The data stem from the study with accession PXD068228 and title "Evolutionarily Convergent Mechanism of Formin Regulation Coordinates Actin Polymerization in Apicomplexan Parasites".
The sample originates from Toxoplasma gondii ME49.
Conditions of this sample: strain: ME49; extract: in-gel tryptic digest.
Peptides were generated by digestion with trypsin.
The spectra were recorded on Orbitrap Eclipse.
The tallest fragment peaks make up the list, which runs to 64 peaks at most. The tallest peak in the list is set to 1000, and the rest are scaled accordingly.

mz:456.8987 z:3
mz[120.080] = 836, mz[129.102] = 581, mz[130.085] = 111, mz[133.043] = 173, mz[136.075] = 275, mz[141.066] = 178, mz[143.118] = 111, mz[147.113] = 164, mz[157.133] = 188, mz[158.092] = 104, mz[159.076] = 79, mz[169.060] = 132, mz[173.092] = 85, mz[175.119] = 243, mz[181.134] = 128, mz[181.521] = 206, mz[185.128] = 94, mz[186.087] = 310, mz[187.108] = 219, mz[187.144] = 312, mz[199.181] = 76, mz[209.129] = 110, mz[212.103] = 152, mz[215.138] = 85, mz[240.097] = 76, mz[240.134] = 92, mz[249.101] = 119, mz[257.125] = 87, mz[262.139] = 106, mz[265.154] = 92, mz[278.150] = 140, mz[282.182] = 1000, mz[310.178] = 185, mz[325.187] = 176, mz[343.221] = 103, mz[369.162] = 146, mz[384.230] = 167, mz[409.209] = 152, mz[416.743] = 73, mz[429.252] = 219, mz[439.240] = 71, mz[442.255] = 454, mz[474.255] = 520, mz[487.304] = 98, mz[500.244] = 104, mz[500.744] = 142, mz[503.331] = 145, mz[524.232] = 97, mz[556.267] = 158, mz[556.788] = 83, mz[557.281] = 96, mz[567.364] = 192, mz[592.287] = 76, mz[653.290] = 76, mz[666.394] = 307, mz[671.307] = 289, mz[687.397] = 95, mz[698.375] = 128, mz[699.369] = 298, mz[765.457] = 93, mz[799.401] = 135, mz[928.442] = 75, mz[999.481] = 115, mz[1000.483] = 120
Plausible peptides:
1) ANALAEKFDFDK (confident, 99%)
Mods: none; Molecular formula: C62H93N15O20; Precursor error: +1.6 ppm; Bond coverage: 10 of 11; Protein match: Translation elongation factor 2 family protein, putative (TGME49_205470, S8F5K7); Residues: 726-737; Species: Toxoplasma gondii; Precursor neutral mass: 1367.674 Da; Order not fixed by the main ion series: A1-N2
Fragment assignments:
mz[120.080] = 836 immonium F, mz[129.102] = 581 y1-H2O, mz[130.085] = 111 y1-NH3, mz[133.043] = 173 ?, mz[136.075] = 275 ?, mz[141.066] = 178 ?, mz[143.118] = 111 ?, mz[147.113] = 164 y1, mz[157.133] = 188 ?, mz[158.092] = 104 a2, mz[159.076] = 79 ?, mz[169.060] = 132 b2-NH3, mz[173.092] = 85 ?, mz[175.119] = 243 ?, mz[181.134] = 128 ?, mz[181.521] = 206 ?, mz[185.128] = 94 ?, mz[186.087] = 310 b2, mz[187.108] = 219 ?, mz[187.144] = 312 ?, mz[199.181] = 76 ?, mz[209.129] = 110 ?, mz[212.103] = 152 ?, mz[215.138] = 85 ?, mz[240.097] = 76 b3-NH3, mz[240.134] = 92 ?, mz[249.101] = 119 ?, mz[257.125] = 87 b3, mz[262.139] = 106 y2, mz[265.154] = 92 ?, mz[278.150] = 140 ?, mz[282.182] = 1000 ?, mz[310.178] = 185 ?, mz[325.187] = 176 ?, mz[343.221] = 103 ?, mz[369.162] = 146 ?, mz[384.230] = 167 ?, mz[409.209] = 152 y3, mz[416.743] = 73 ?, mz[429.252] = 219 ?, mz[439.240] = 71 ?, mz[442.255] = 454 ?, mz[474.255] = 520 ?, mz[487.304] = 98 ?, mz[500.244] = 104 y8(2+), mz[500.744] = 142 ?, mz[503.331] = 145 ?, mz[524.232] = 97 y4, mz[556.267] = 158 ?, mz[556.788] = 83 y9(2+), mz[557.281] = 96 ?, mz[567.364] = 192 ?, mz[592.287] = 76 ?, mz[653.290] = 76 y5-H2O, mz[666.394] = 307 ?, mz[671.307] = 289 y5, mz[687.397] = 95 ?, mz[698.375] = 128 b7, mz[699.369] = 298 ?, mz[765.457] = 93 ?, mz[799.401] = 135 y6, mz[928.442] = 75 y7, mz[999.481] = 115 y8, mz[1000.483] = 120 y8 isotope